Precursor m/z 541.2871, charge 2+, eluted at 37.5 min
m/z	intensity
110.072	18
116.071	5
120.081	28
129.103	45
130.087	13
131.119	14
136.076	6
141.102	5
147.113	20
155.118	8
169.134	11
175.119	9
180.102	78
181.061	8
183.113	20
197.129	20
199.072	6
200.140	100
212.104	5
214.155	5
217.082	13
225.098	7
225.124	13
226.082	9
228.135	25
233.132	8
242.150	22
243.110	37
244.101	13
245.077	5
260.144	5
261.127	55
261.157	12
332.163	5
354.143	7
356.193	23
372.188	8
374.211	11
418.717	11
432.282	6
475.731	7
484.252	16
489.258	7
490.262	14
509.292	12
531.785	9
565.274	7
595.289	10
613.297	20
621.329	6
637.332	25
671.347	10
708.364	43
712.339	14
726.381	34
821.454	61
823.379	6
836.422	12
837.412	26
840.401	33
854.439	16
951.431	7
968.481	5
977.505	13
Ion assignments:
* 147.113 = y(1) +K
* 261.157 = y(2) +N
* 490.262 = y(4) +TQ
* 637.332 = y(5) +F
* 708.364 = y(6) +A
* 821.454 = y(7) +I
* 968.481 = y(8) +M(ox)
* 261.127 = b(2) +LM(ox)
* 374.211 = b(3) +I
* 129.103 = y(1)-H2O
* 130.087 = y(1)-NH3
* 372.188 = y(3)-NH3
* 197.129 = b(2)-CH4SO
* 233.132 = a(2)
* 509.292 = p-CH4SO 2+
* 332.163 = M(ox)IA internal
* 120.081 = imm F
Putative peptide: LM(ox)IAFTQNK
Est. probability: 99%
Runners-up: none found
Mods: oxidation on M2
Formula: C48H80N12O14S
Calculated monoisotopic mass: 1080.5638 Da
Matched intensity: 34%
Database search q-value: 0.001
From protein: Canalicular multispecific organic anion transporter 1 (abcc2, F1DB26)
Position in protein: 364-372
Measured neutral mass: 1080.560 Da
Residues whose order the peaks leave open: T6-Q7

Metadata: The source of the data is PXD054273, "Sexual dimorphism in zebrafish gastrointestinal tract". The analysed material came from Danio rerio. Recorded for this sample: material: gastrointestinal tract. The protease here was trypsin. Acquisition details: instrument Q Exactive HF, fragmentation HCD.